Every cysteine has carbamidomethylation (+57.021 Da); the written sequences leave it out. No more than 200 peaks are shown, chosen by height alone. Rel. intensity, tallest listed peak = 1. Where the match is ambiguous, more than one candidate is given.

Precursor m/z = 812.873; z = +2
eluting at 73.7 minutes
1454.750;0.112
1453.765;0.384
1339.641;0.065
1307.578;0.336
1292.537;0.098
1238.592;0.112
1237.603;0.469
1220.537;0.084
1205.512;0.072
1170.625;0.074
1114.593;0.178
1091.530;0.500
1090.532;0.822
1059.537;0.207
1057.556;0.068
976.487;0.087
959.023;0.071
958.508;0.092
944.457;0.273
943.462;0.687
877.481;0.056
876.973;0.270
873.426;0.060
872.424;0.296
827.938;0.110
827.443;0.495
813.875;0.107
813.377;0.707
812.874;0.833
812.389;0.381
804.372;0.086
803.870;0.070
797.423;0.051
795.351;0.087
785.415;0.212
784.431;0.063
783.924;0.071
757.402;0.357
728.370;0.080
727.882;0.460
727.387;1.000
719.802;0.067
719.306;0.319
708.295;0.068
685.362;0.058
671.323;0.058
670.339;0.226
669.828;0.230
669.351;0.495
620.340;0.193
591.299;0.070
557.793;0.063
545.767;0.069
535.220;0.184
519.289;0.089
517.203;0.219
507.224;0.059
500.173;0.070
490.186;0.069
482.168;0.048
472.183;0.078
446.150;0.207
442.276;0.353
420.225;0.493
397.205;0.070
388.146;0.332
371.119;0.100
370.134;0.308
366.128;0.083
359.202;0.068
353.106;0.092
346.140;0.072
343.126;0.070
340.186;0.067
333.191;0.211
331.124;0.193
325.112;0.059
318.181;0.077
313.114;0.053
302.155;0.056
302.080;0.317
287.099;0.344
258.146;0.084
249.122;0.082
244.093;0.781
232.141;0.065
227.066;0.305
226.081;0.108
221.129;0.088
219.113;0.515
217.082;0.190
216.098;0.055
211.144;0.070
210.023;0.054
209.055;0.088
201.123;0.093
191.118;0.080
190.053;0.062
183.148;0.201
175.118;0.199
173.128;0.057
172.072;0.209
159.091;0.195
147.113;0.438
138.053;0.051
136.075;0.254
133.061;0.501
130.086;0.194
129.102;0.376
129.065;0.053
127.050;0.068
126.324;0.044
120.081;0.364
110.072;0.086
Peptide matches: {"GNDTFFADHTVSWK": "99%"}
Modified residues: none | Formula: C74H101N19O23 | Intensity explained: 44% | Bond coverage: 12 of 13 | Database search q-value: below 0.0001 | Measured neutral mass: 1623.731 Da | Order not fixed by the main ion series: G1-N2
Labelled peaks: 147.113 -> y(1) +K | 333.191 -> y(2) +W | 420.225 -> y(3) +S | 519.289 -> y(4) +V | 620.340 -> y(5) +T | 757.402 -> y(6) +H | 872.424 -> y(7) +D | 943.462 -> y(8) +A | 1090.532 -> y(9) +F | 545.767 -> y(9)++ | 1237.603 -> y(10) +F | 669.828 -> y(11)++ +T | 172.072 -> b(2) +GN | 287.099 -> b(3) +D | 388.146 -> b(4) +T | 535.220 -> b(5) +F | 1205.512 -> b(11) | 1292.537 -> b(12) +S | 129.102 -> y(1)-H2O | 130.086 -> y(1)-NH3 | 370.134 -> b(4)-H2O | 371.119 -> b(4)-NH3 | 517.203 -> b(5)-H2O | 803.870 -> precursor-H2O++ | 812.874 -> precursor++ | 313.114 -> int(NDT-H2O) | 331.124 -> int(NDT) | 110.072 -> imm. H | 120.081 -> imm. F | 159.091 -> imm. W | 804.372 -> precursor-H2O++ 13C | 813.377 -> precursor++ 13C | 813.875 -> precursor++ 13C2 | 873.426 -> y(7) 13C | 1091.530 -> y(9) 13C

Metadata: The sample originates from Arabidopsis thaliana. Tissues homogenized, trypsin digested; full proteome fractionated by hydrophilic strong anion exchange (24 fractions), phosphopeptides IMAC-enriched and basic RP fractionated; native SEC (Superose 6, 80 fractions); DDA on Q Exactive HF. Protein cleavage by trypsin. The spectra come from Q Exactive HF, and fragmentation was by HCD.